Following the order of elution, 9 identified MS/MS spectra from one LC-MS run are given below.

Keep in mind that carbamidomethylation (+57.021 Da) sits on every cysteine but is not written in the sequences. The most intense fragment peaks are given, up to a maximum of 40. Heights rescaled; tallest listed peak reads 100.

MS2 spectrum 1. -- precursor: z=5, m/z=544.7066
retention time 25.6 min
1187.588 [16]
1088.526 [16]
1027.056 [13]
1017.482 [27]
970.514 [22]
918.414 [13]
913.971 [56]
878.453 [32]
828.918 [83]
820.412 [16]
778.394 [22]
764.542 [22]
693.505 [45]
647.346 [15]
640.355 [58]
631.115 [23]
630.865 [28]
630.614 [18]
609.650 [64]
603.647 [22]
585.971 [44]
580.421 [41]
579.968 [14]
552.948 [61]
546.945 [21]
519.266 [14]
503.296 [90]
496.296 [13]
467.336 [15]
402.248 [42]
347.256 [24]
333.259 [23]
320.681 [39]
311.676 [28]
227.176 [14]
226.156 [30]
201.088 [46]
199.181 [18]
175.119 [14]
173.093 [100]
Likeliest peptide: AEPKKLLIAVTSDRGLCGAVHTGVAR
Conf.: highly likely
Ion assignments: 173.093: a2; 175.119: y1; 199.181: internal LL-CO; 201.088: b2; 226.156: internal PK; 227.176: internal LL; 311.676: y6-H2O²⁺; 320.681: y6²⁺; 402.248: y4; 467.336: internal PKKL; 503.296: y5; 519.266: y15³⁺; 552.948: y16³⁺; 580.421: internal PKKLL; 585.971: y17³⁺; 609.650: y18³⁺; 640.355: y6; 647.346: y19³⁺; 693.505: internal PKKLLI; 778.394: y15²⁺; 820.412: y16-NH3²⁺; 828.918: y16²⁺; 878.453: y17²⁺; 913.971: y18²⁺; 970.514: y19²⁺; 1027.056: y20²⁺

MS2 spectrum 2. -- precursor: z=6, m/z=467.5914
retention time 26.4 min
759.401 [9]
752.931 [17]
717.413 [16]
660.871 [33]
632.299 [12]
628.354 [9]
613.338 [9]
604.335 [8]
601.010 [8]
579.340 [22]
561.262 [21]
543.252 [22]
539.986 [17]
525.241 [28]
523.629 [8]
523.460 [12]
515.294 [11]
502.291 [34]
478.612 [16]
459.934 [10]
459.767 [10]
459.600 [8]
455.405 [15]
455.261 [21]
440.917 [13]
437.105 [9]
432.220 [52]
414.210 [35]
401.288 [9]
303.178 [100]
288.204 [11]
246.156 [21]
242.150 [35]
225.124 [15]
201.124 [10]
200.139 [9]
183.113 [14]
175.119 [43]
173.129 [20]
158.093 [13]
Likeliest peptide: LQVDQAKYKNLVHGFKVTVAEEGAR
Conf.: highly likely
Ion assignments: 158.093: y1-NH3; 173.129: internal VT-CO; 175.119: y1; 183.113: internal VT-H2O; 200.139: internal AK; 201.124: internal VT; 225.124: b2-NH3; 242.150: b2; 246.156: y2; 303.178: y3; 414.210: y4-H2O; 432.220: y4; 543.252: y5-H2O; 561.262: y5; 632.299: y6

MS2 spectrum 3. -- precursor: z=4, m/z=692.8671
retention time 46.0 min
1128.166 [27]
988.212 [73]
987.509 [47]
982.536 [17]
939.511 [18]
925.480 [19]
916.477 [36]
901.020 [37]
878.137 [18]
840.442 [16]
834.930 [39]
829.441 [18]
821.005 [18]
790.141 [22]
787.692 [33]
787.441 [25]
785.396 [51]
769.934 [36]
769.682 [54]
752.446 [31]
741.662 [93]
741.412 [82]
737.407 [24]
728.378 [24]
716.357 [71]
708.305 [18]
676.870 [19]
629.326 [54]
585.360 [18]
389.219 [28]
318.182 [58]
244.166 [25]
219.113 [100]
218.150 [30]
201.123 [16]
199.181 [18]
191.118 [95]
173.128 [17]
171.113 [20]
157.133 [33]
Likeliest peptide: LSQKHM[Oxidation]VNWITTNVLASISPQQEK
Conf.: highly likely
Ion assignments: 173.128: a2; 201.123: b2; 629.326: y5; 676.870: prec-CH4SO⁴⁺; 716.357: y6; 728.378: b12²⁺; 785.396: b13²⁺; 829.441: y7; 834.930: b14²⁺; 840.442: b7; 916.477: y8; 987.509: y9

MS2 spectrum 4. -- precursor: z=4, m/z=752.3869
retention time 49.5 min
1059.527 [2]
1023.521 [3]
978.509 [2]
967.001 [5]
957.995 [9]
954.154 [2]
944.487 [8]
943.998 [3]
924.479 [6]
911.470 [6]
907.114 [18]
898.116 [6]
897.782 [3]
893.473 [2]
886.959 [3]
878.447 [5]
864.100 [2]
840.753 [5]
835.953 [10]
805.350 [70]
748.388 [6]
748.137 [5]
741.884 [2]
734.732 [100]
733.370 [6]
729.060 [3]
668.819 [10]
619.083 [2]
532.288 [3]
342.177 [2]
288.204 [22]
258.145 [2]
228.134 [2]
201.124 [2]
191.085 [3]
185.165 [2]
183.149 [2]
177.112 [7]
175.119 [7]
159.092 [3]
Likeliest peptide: SMSVERDIRFDLLARLCPNSTGAEIR
Conf.: highly likely
Ion assignments: 175.119: y1; 191.085: a2; 288.204: y2; 532.288: internal DIRF; 668.819: b11²⁺; 734.732: y19³⁺; 748.137: prec-NH3⁴⁺; 748.388: prec-NH3⁴⁺ 13C; 805.350: b7; 835.953: y15²⁺; 864.100: b23³⁺; 886.959: b15-NH3²⁺; 893.473: y16²⁺; 907.114: b24³⁺; 944.487: y9; 957.995: y17-H2O²⁺; 967.001: y17²⁺; 1023.521: b17-NH3²⁺

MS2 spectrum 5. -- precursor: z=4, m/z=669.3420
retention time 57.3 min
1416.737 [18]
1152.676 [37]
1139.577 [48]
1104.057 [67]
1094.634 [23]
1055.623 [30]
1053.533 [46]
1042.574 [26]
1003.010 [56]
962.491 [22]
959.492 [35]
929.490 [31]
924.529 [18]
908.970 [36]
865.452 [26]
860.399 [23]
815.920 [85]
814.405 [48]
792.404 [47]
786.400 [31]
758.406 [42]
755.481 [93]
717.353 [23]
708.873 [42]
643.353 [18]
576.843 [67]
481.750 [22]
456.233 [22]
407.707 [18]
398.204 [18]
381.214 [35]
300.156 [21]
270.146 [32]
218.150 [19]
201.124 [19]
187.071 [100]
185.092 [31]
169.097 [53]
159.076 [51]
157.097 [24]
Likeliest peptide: GELPATTSTSVDVMDKLCKFIYAK
Conf.: almost certain
Ion assignments: 159.076: a2; 169.097: internal PA; 187.071: b2; 201.124: y2-NH3; 218.150: y2; 270.146: internal PAT; 300.156: b3; 381.214: y3; 643.353: y10²⁺; 708.873: y11²⁺; 758.406: y12²⁺; 792.404: y21³⁺; 815.920: y13²⁺; 865.452: y14²⁺; 908.970: y15²⁺; 929.490: y7; 959.492: y16²⁺; 1003.010: y17²⁺; 1042.574: y8; 1053.533: y18²⁺; 1104.057: y19²⁺; 1139.577: y20²⁺; 1416.737: y11

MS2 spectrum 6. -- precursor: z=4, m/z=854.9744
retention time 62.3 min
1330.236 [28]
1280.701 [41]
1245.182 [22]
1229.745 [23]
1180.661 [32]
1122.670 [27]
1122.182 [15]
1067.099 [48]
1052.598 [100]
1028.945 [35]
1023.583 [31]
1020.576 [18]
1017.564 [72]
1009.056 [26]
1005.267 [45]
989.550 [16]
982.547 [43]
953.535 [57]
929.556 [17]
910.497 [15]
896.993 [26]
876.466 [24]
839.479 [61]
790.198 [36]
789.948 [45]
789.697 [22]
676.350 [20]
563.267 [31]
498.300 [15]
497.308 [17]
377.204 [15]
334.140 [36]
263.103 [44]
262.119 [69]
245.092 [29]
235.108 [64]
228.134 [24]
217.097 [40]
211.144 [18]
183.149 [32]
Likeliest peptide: FNPITGKVAEGGLVQLDYRIKQLSLLGETEK
Conf.: almost certain
Ion assignments: 183.149: internal PI-CO; 211.144: internal PI; 228.134: internal VQ; 245.092: b2-NH3; 262.119: b2; 377.204: y3; 497.308: internal PITGK; 563.267: y5; 676.350: y6; 789.697: y29⁴⁺; 789.948: y29⁴⁺ 13C; 790.198: y29⁴⁺ 13C2; 839.479: y14²⁺; 876.466: y8; 896.993: y15²⁺; 953.535: y16²⁺; 982.547: y27³⁺; 989.550: y9; 1009.056: y17-NH3²⁺; 1017.564: y17²⁺; 1052.598: y29³⁺; 1067.099: y18²⁺; 1180.661: y21²⁺; 1245.182: y22²⁺; 1280.701: y23²⁺; 1330.236: y24²⁺

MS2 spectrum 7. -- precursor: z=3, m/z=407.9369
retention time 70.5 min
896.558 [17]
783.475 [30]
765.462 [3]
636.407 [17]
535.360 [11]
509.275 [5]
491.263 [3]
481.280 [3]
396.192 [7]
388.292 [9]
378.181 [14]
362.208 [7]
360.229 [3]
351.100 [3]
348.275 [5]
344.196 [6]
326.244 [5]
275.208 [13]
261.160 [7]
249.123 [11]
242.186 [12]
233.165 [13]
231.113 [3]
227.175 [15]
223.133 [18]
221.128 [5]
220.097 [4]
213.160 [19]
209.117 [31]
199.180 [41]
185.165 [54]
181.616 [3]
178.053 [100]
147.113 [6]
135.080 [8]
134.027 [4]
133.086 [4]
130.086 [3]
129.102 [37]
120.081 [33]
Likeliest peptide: LLVLFTFLKK
Conf.: almost certain
Ion assignments: 120.081: imm. F; 129.102: y1-H2O; 130.086: y1-NH3; 147.113: y1; 199.180: a2; 227.175: b2; 275.208: y2; 326.244: b3; 344.196: internal LFT-H2O; 360.229: internal VLF; 362.208: internal LFT; 378.181: internal FTF-H2O; 388.292: y3; 396.192: internal FTF; 509.275: internal LFTF; 535.360: y4; 636.407: y5; 765.462: y6-H2O; 783.475: y6; 896.558: y7

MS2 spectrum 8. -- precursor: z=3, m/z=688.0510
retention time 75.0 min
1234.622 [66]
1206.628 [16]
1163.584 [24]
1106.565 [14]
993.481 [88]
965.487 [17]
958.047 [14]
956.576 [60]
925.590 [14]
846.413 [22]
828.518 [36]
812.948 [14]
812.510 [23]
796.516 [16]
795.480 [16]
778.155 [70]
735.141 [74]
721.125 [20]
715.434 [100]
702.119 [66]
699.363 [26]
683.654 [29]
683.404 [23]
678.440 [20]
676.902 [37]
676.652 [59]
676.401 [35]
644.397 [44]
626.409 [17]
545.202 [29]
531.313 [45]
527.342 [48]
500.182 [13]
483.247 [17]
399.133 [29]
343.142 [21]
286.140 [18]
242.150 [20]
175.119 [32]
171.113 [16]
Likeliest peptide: AEMARLSSFIGAIAIGDLVK
Conf.: highly likely
Ion assignments: 242.150: internal IGA; 286.140: internal IGD; 531.313: y5; 644.397: y6; 715.434: y7; 828.518: y8; 846.413: b8; 956.576: y10; 965.487: a9; 993.481: b9; 1106.565: b10; 1163.584: b11; 1206.628: a12; 1234.622: b12

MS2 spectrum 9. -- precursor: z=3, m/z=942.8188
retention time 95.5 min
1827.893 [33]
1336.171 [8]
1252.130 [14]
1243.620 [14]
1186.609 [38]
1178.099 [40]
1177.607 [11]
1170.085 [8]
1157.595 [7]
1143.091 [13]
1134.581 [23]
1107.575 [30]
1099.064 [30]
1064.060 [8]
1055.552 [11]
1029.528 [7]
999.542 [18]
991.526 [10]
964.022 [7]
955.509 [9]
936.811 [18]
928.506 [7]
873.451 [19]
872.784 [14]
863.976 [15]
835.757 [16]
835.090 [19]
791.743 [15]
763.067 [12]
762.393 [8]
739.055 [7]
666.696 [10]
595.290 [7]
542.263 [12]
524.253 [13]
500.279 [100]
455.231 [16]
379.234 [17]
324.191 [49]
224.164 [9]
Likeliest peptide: [Gln->pyro-Glu]-QVLMSASEAAEMILRVDNIIRCAPR
Conf.: highly likely
Ion assignments: 324.191: b3; 455.231: b4; 500.279: y8²⁺; 524.253: b5-H2O; 542.263: b5; 595.290: b6-H2O; 835.090: y22³⁺; 863.976: y14²⁺; 872.784: y23³⁺; 928.506: y15²⁺; 936.811: prec-H2O³⁺; 955.509: y16-NH3²⁺; 964.022: y16²⁺; 999.542: y8; 1055.552: y18-NH3²⁺; 1064.060: y18²⁺; 1099.064: y19-NH3²⁺; 1107.575: y19²⁺; 1134.581: y20-NH3²⁺; 1143.091: y20²⁺; 1177.607: y21-H2O²⁺; 1178.099: y21-NH3²⁺; 1186.609: y21²⁺; 1243.620: y22-NH3²⁺; 1252.130: y22²⁺; 1827.893: b17

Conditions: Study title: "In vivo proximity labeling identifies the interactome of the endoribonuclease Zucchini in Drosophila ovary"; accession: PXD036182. Sample: Drosophila melanogaster. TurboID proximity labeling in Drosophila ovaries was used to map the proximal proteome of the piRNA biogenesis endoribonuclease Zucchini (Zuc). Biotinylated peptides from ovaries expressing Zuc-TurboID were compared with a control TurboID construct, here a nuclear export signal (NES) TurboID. The sample: material: ovary; genotype: transgenic Zucchini-TurboID; treatment: bait: Zucchini-TurboID; extract: streptavidin-enriched biotinylated peptides. Proteolytic enzyme: trypsin. MS/MS on Orbitrap Eclipse, fragmentation by HCD.